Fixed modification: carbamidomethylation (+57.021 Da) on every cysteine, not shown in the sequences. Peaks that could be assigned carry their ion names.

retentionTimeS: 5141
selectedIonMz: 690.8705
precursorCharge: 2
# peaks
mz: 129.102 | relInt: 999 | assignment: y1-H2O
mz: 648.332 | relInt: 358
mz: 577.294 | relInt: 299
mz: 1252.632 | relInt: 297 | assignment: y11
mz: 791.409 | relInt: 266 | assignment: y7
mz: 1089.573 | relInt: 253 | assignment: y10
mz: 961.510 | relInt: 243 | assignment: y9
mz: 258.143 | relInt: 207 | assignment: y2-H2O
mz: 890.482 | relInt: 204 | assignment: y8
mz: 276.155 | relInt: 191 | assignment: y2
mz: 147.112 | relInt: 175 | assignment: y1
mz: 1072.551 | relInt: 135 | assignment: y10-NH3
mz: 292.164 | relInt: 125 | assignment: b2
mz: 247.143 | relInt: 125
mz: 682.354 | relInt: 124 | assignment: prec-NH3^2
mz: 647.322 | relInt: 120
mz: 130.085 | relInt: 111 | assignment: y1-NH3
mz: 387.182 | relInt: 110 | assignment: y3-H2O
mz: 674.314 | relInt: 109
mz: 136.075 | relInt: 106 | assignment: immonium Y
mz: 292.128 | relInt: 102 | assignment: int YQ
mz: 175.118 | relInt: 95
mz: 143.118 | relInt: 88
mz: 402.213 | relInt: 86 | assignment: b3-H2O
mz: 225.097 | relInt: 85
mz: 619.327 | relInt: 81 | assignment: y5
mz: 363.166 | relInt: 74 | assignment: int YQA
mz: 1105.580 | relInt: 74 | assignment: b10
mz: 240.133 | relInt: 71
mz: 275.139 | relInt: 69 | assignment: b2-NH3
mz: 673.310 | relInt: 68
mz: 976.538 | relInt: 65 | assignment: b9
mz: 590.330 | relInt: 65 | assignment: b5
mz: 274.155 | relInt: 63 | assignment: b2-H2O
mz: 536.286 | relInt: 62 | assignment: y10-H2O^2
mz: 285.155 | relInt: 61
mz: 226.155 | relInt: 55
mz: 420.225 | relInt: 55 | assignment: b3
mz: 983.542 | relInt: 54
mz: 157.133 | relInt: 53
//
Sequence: KYQAVTATLEEK
Confidence: 0.99
Measured neutral mass: 1379.726 Da
Order not fixed by the main ion series: T6-A7, T8-L9

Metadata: Source species: Homo sapiens. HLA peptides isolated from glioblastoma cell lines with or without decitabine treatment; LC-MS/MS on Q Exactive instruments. Sample details: material: glioblastoma cell line cells. Fragmentation type: HCD.